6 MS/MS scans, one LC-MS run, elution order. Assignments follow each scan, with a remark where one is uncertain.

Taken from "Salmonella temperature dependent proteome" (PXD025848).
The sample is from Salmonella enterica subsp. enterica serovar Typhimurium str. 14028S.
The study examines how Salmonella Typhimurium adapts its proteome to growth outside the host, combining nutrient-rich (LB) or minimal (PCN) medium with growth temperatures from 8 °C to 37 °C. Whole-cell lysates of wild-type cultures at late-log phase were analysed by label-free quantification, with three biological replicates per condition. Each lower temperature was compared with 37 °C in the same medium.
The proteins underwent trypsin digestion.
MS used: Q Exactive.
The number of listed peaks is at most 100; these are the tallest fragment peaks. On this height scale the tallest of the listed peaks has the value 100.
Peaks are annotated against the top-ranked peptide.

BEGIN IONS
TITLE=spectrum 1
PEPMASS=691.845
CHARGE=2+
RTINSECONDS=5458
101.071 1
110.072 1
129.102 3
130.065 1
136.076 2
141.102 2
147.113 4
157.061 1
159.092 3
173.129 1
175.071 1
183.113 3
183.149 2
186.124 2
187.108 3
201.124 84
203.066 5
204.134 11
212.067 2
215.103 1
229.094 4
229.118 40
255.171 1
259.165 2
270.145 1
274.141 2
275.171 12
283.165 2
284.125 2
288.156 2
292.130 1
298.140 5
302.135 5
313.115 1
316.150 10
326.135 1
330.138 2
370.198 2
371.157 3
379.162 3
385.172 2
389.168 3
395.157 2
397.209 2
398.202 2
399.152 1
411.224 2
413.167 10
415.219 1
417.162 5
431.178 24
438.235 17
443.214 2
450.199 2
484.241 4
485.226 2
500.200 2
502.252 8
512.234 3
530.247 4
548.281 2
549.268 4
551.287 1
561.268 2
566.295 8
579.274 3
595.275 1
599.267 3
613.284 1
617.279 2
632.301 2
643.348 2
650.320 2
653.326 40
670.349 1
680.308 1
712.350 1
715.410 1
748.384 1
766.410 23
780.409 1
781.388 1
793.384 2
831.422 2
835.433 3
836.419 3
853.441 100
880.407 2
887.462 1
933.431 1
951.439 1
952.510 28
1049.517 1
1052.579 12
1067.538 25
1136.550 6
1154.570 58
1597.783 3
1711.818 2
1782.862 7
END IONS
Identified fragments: y1 +K at 147.113, y2 +G at 204.134, y3 +A at 275.171, y4 +Y at 438.235, y5 +Q at 566.295, y6 +S at 653.326, y7 +L at 766.410, y8 +S at 853.441, y9 +V at 952.510, y10 +D at 1067.538, y11 +S at 1154.570, b2 +DL at 229.118, b3 +S at 316.150, b4 +D at 431.178, b5 +V at 530.247, b6 +S at 617.279, y1-H2O at 129.102, y2-H2O at 186.124, y2-NH3 at 187.108, y5-NH3 at 549.268, y8-H2O at 835.433, y8-NH3 at 836.419, y10-H2O at 1049.517, y11-H2O at 1136.550, b3-H2O at 298.140, b4-H2O at 413.167, b5-H2O at 512.234, b6-H2O at 599.267, b7-H2O at 712.350, a2 at 201.124, a3 at 288.156, a5 at 502.252, internal SD-CO at 175.071, internal SD at 203.066, internal DV at 215.103, internal SDV-H2O at 284.125, internal QY at 292.130, internal SDV at 302.135, internal SQY at 379.162, internal SDVS at 389.168, internal LSDV at 415.219, internal SQYA at 450.199, imm(Q) at 101.071, imm(Y) at 136.076
Peptide call: DLSDVSLSQYAGK
Probability correct: 0.99

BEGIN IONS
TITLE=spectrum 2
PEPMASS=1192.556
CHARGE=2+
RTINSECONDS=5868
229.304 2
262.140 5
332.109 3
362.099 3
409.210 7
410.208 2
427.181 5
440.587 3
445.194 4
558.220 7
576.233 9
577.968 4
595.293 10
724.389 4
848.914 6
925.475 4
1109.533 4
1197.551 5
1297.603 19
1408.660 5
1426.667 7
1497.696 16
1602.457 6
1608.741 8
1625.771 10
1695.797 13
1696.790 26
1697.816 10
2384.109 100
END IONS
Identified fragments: y2 +DK at 262.140, y3 +F at 409.210, y4 +W at 595.293, y9 at 1109.533, y11 +TS at 1297.603, y15 at 1695.797, b5 at 576.233, b5-H2O at 558.220, parent at 2384.109, internal DDT at 332.109, internal MDD at 362.099, internal DDTI at 445.194
Peptide call: LMDDTIAQAQTSGEAEKWFDK
Probability correct: 0.90

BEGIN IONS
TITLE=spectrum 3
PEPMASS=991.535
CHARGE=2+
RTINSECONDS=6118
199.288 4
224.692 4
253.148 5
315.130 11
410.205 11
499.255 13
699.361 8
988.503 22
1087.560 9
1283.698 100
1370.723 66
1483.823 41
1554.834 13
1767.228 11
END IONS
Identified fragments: y10 at 988.503, y11 +V at 1087.560, y13 +PV at 1283.698, y14 +S at 1370.723, y15 +I at 1483.823, y16 +A at 1554.834, b3 +EAN at 315.130, b5 +IA at 499.255, b7 +IS at 699.361, b4-H2O at 410.205
Peptide call: EANIAISPVVGPEALTGSTR
Probability correct: 0.90

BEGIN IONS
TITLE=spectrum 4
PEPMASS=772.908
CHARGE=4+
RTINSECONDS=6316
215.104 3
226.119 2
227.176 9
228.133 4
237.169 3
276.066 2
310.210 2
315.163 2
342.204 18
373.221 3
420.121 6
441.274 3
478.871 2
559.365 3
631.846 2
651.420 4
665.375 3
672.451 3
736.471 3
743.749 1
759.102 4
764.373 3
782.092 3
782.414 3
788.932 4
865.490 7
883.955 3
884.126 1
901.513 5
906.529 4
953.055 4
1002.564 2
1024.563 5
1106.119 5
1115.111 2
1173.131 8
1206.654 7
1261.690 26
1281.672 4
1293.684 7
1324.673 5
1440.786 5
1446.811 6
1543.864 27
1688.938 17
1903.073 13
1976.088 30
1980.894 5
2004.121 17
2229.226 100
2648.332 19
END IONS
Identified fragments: y3 +PTR at 373.221, y7 at 865.490, y11 at 1261.690, y13 +GK at 1446.811, y15 +LE at 1688.938, y16²⁺ +L at 901.513, y17 +T at 1903.073, y18 +T at 2004.121, y18²⁺ at 1002.564, y20 +PQ at 2229.226, y20²⁺ at 1115.111, y20³⁺ at 743.749, y21³⁺ +D at 782.092, y24 +SGC(+57.02) at 2648.332, y24²⁺ at 1324.673, b2 +II at 227.176, b3 +D at 342.204, b4 +V at 441.274, y20-H2O²⁺ at 1106.119, internal DV at 215.104, internal PQ at 226.119, internal C(+57.02)D at 276.066, internal SGC(+57.02)D at 420.121
Peptide call: IIDVSGC(+57.02)DPQTTLLEGKPLADHLLEPTR
Probability correct: 0.90

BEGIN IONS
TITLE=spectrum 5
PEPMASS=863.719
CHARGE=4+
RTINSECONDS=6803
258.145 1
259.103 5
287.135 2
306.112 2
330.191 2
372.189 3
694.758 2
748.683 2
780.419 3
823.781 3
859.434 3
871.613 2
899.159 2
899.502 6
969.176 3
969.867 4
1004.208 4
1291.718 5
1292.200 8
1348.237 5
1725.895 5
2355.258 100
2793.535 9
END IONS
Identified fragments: y20 at 2355.258, y23²⁺ +INI at 1348.237, y23³⁺ at 899.159, b3 +NSG at 259.103, b4 +L at 372.189, internal SGL at 258.145, internal ASQ at 287.135
Peptide call: NSGLASQVINIPPFQVDLSRRELSVNEEVIK
Probability correct: 0.60

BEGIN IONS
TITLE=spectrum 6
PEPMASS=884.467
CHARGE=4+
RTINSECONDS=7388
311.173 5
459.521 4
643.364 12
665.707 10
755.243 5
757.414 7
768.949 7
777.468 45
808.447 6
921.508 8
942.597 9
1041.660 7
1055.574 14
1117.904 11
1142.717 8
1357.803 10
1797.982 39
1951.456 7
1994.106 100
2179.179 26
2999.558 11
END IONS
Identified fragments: y12²⁺ at 643.364, y14²⁺ +ID at 757.414, y17 +GQV at 1797.982, y19 +PV at 1994.106
Peptide call: AIADDVRQVC(+57.02)NLADPVGQVIDGGLLDSGLRLER
Probability correct: 0.60